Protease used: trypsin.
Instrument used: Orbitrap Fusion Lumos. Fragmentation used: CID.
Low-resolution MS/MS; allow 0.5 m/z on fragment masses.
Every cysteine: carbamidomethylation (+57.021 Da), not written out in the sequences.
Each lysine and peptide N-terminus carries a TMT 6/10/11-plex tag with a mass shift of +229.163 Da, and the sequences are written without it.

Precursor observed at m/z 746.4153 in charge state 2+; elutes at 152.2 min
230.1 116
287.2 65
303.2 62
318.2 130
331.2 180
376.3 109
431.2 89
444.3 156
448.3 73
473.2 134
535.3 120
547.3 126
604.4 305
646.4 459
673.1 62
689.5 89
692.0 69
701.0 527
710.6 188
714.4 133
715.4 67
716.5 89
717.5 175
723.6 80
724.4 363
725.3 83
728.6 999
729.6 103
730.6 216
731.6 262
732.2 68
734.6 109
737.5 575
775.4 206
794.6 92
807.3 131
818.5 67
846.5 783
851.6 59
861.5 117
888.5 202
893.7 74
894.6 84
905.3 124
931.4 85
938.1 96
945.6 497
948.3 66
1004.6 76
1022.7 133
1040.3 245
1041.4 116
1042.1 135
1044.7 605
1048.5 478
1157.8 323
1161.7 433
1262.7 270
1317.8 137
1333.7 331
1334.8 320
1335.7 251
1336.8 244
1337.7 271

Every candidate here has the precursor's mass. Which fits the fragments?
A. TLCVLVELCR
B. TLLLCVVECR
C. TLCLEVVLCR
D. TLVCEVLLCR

C: TLCLEVVLCR. The number of matched b and y ions is 10 for A, 6 for B, 16 for C and 9 for D.

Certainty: 99%
Assignments:
- 303.2: a1+
- 318.2: y2-NH3+
- 331.2: b1+
- 431.2: y3-NH3+
- 444.3: b2+
- 448.3: y3+
- 547.3: y4+
- 604.4: b3+
- 646.4: y5+
- 689.5: a4+
- 717.5: b4+
- 737.5: parent-H2O++
- 775.4: y6+
- 818.5: a5+
- 846.5: b5+
- 888.5: y7+
- 945.6: b6+
- 1044.7: b7+
- 1048.5: y8+
- 1157.8: b8+
- 1161.7: y9+
- 1317.8: b9+